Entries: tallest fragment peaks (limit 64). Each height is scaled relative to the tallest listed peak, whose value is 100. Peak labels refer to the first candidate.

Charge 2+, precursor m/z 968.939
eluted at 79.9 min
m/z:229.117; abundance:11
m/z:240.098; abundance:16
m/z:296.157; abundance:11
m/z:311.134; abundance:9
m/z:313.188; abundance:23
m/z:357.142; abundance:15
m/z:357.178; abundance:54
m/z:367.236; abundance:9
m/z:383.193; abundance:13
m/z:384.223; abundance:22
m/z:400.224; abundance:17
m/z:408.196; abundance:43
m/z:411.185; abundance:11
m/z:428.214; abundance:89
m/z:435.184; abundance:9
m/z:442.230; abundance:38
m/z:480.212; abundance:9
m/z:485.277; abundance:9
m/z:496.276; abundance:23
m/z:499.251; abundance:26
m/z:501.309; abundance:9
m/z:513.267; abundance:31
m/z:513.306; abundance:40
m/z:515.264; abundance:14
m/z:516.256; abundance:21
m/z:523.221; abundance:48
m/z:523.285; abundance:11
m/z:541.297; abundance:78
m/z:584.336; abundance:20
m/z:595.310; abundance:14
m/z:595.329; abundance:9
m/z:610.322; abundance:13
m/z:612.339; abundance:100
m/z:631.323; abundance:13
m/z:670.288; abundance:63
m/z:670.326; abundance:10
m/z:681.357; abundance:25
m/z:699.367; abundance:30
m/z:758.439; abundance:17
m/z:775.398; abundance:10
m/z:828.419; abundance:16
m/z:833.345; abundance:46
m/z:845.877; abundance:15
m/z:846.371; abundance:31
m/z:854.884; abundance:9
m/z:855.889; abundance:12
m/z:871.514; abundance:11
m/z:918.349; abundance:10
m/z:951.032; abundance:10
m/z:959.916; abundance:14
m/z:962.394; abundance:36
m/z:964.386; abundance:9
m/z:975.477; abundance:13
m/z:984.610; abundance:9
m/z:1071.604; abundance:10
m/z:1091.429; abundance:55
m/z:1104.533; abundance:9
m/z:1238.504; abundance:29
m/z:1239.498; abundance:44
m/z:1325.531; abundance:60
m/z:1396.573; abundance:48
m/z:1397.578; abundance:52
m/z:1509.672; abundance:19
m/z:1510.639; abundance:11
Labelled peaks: none
Call: unknown
Neutral mass: 1935.863 Da

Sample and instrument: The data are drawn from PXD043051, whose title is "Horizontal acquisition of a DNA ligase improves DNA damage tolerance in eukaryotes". In terms of species, the sample is from Adineta vaga. Recorded for this sample: material: whole animal soluble protein extract. Enzymatic digestion was performed using trypsin. MS instrument: timsTOF Pro.